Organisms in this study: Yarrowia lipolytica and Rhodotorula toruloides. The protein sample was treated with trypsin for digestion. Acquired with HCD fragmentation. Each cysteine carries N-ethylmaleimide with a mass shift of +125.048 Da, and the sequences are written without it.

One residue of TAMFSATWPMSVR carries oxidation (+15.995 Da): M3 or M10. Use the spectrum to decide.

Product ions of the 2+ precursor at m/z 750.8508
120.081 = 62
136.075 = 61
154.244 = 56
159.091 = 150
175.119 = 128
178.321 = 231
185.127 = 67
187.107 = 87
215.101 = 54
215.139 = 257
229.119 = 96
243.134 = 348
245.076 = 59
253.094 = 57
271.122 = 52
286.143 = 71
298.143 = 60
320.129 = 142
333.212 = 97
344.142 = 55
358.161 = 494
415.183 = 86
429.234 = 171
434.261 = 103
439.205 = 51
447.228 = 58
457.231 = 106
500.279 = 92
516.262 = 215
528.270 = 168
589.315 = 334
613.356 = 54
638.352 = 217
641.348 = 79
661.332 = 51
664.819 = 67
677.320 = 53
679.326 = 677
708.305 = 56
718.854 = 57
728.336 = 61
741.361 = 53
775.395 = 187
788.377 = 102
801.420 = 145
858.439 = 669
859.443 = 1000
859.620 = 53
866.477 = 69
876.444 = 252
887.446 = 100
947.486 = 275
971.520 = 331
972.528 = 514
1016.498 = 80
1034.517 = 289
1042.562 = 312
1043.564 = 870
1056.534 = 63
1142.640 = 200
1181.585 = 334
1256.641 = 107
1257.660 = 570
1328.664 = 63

y5 at 589.315, y9 at 1034.517 and y10 at 1181.585 can be matched with the modification on M3, but not with it on M10. The modification resides on M3; written in full, TAM[Oxidation]FSATWPMSVR.

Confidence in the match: 99%
Peak annotations: 120.08 = immonium F, 159.09 = immonium W, 175.12 = y1, 320.13 = b3, 415.18 = int WPM, 589.32 = y5, 664.82 = y11++, 708.31 = b7-H2O, 718.85 = precursor-CH4SO++, 775.40 = y6, 858.44 = y7-H2O, 876.44 = y7, 947.49 = y8, 1016.50 = y9-H2O, 1034.52 = y9, 1181.59 = y10